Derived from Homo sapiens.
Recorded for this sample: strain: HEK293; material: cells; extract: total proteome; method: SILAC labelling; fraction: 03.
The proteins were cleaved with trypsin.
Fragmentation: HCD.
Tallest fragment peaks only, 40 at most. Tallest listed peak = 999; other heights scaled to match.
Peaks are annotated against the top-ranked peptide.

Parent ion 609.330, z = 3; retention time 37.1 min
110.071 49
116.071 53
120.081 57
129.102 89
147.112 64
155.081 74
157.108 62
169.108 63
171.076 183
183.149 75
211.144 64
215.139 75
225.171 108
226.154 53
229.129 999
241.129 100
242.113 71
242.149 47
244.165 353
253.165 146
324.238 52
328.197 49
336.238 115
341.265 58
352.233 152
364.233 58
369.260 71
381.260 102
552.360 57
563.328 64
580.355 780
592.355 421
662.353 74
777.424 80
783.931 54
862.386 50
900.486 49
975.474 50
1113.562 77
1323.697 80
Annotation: y1-H2O+ = 129.10, y1+ = 147.11, b2-H2O+ = 171.08, y2-H2O+ = 226.15, b3-H2O+ = 242.11, y2+ = 244.17, y14++ = 783.93, y8+ = 900.49
Shortlist:
  STAPLNTQISALRNDPK [90%]
Theoretical neutral mass: 1824.9694 Da | Explained intensity: 17% | Order not fixed by the main ion series: S1-A3, P4-I9, S10-D15